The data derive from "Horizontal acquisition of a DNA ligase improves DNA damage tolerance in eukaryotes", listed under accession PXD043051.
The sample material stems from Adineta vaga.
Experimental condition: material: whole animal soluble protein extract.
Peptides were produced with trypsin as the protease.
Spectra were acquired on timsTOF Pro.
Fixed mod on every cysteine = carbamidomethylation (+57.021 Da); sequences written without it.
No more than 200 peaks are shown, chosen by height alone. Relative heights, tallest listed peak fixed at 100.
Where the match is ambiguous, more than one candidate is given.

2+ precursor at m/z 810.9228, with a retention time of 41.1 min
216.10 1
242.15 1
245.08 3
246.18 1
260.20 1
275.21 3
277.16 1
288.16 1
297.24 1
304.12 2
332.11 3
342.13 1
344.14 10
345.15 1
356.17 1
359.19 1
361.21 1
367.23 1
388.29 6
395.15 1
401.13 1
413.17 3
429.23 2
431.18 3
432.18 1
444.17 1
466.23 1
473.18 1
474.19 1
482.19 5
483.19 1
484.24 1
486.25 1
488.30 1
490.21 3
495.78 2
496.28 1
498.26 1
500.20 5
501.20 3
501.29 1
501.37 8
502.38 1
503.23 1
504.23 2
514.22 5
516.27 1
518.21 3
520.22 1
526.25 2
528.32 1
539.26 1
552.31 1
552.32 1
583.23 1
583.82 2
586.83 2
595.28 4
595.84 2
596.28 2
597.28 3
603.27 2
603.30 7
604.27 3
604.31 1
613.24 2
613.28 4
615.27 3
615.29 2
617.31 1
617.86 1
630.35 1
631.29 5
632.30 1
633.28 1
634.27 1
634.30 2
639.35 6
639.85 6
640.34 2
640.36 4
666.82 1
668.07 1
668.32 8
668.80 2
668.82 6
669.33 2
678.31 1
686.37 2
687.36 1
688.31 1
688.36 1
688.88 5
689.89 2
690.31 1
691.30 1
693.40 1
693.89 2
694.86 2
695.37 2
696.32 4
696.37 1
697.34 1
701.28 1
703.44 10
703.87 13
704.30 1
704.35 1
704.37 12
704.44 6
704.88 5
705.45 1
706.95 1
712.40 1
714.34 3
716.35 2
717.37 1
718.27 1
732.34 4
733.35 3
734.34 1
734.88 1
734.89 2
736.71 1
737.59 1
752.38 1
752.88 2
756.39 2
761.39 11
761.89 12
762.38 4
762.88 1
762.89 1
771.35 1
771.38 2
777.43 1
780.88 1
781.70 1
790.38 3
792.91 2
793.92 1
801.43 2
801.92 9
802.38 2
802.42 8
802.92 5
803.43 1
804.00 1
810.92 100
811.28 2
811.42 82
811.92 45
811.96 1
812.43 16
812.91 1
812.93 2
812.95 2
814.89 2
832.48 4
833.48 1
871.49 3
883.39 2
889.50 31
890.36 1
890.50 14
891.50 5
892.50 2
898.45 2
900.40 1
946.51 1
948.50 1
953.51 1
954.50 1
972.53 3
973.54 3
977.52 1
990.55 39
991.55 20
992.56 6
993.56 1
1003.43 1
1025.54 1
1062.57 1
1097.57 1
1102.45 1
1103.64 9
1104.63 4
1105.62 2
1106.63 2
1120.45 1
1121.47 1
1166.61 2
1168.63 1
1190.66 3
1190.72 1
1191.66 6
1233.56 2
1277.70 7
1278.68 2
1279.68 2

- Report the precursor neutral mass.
  The value is 1619.831 Da, the product of (m/z − 1.00728) and 2.

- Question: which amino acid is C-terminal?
  Lysine, i.e. K.

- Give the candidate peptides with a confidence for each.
  VDESSLTGESDLIKK
Match probability: 0.99

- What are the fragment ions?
  * 245.08 = int(DE)
* 275.21 = y_2
* 288.16 = int(SSL)
* 304.12 = int(ESS)
* 332.11 = int(DES)
* 344.14 = b_3
* 345.15 = b_3 M+1
* 388.29 = y_3
* 413.17 = b_4-H2O
* 431.18 = b_4
* 432.18 = b_4 M+1
* 495.78 = y_9++
* 500.20 = b_5-H2O
* 501.20 = b_5-H2O M+1
* 501.37 = y_4
* 502.38 = y_4 M+1
* 518.21 = b_5
* 552.31 = y_10++
* 586.83 = y_11-H2O++
* 595.84 = y_11++
* 603.30 = a_6
* 604.31 = a_6 M+1
* 613.28 = b_6-H2O
* 630.35 = y_12-H2O++
* 631.29 = b_6
* 639.35 = y_12++
* 639.85 = y_12++ M+1
* 640.36 = y_12++ M+2
* 694.86 = y_13-H2O++
* 695.37 = y_13-NH3++
* 703.44 = y_6
* 703.87 = y_13++
* 704.35 = a_7
* 704.37 = y_13++ M+1
* 704.88 = y_13++ M+2
* 714.34 = b_7-H2O
* 732.34 = b_7
* 752.38 = y_14-H2O++
* 752.88 = y_14-NH3++
* 761.39 = y_14++
* 761.89 = y_14++ M+1
* 762.38 = y_14++ M+2
* 762.89 = y_14++ M+3
* 771.35 = b_8-H2O
* 801.92 = p-H2O++
* 802.42 = p-H2O++ M+1
* 802.92 = p-H2O++ M+2
* 810.92 = p++
* 811.42 = p++ M+1
* 811.92 = p++ M+2
* 812.43 = p++ M+3
* 832.48 = y_7
* 833.48 = y_7 M+1
* 871.49 = y_8-H2O
* 889.50 = y_8
* 890.50 = y_8 M+1
* 891.50 = y_8 M+2
* 892.50 = y_8 M+3
* 900.40 = b_9-H2O
* 972.53 = y_9-H2O
* 973.54 = y_9-H2O M+1
* 990.55 = y_9
* 991.55 = y_9 M+1
* 992.56 = y_9 M+2
* 993.56 = y_9 M+3
* 1102.45 = b_11-H2O
* 1103.64 = y_10
* 1104.63 = y_10 M+1
* 1120.45 = b_11
* 1190.66 = y_11
* 1233.56 = b_12
* 1277.70 = y_12

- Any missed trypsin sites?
  Missed sites: 1, after K14.

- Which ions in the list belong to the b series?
  b3, b4, b5, b6, b7, b11 and b12.

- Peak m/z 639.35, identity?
  m/z 639.35 corresponds to y_12++, i.e. the last 12 residues (SSLTGESDLIKK), charge 2+.

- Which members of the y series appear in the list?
  y2, y3, y4, y6, y7, y8, y9, y10, y11, y12, y13 and y14.